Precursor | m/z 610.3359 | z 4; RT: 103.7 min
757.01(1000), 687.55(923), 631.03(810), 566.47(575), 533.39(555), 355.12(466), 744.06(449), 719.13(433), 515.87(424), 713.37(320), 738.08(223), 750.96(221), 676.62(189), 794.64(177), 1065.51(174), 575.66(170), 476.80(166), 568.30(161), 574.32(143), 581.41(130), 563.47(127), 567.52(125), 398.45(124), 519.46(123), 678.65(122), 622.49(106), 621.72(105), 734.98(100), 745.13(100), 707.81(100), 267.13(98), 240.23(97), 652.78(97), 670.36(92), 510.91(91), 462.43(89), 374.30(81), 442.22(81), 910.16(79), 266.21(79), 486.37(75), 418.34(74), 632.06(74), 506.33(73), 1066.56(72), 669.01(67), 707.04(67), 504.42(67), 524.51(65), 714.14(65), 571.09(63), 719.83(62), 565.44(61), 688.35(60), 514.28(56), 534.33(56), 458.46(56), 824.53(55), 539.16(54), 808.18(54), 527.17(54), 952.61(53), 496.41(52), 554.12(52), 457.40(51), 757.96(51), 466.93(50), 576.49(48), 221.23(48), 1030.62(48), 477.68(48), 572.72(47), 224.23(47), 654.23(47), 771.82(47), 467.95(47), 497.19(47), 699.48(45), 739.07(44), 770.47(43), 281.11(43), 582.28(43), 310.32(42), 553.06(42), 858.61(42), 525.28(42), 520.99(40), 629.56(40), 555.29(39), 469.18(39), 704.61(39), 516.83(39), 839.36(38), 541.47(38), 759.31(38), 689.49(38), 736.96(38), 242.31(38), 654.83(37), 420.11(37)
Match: GLIQAHGFQLIETPYALEGKPR
Confidence in the match: very strong, 99%
Other candidates: none close
Formula: C112H176N30O31 | Theoretical neutral mass: 2437.3118 Da | Mass error: +1.1 ppm | Intensity explained: 52% | Backbone bonds with an ion: 14 of 21 | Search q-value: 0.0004 | From protein: Trehalose 6-phosphate phosphatase (Tppl, Q9VM18) | Residues: 166-187 | Species: Drosophila melanogaster | Measured neutral mass: 2437.314 Da | Order not shown by the fragments: H6-F8, P14-Y15, L17-E18, G19-R22
Peak labels:
m/z 457.40: y4
m/z 699.48: y6
m/z 770.47: y7
m/z 1030.62: y9
m/z 515.87: y9 2+
m/z 566.47: y10 2+
m/z 631.03: y11 2+
m/z 687.55: y12 2+
m/z 744.06: y13 2+
m/z 652.78: y17 3+
m/z 676.62: y18 3+
m/z 719.13: y19 3+
m/z 757.01: y20 3+
m/z 794.64: y21 3+
m/z 824.53: b8
m/z 952.61: b9
m/z 476.80: b9 2+
m/z 1065.51: b10
m/z 533.39: b10 2+
m/z 568.30: y5-H2O
m/z 734.98: y13-H2O 2+
m/z 266.21: b3-H2O
m/z 1066.56: b10 M+1

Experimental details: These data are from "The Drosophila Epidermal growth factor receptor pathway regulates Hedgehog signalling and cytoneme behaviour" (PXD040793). Taxonomy: Drosophila melanogaster. The study asks how the EGFR pathway regulates Hedgehog signalling and cytoneme behaviour in Drosophila epithelia, with a focus on the Hh co-receptor Ihog. To find Ihog-binding proteins, larvae expressing Ihog-RFP or RFP alone were lysed, the tagged proteins were pulled down with RFP-Trap beads, and the co-precipitated proteins were identified by LC-MS/MS. Recorded for this sample: material: whole larvae; genotype: act-Gal4, Gal80ts > UAS-Ihog-RFP; treatment: RFP-Trap pull-down of Ihog-RFP; time: 18 h transgene expression; extract: RFP-Trap immunoprecipitate. Proteins were proteolysed with trypsin. Instrument: LTQ Orbitrap Velos (fragmentation by CID). Fragment m/z values are accurate only to about 0.5.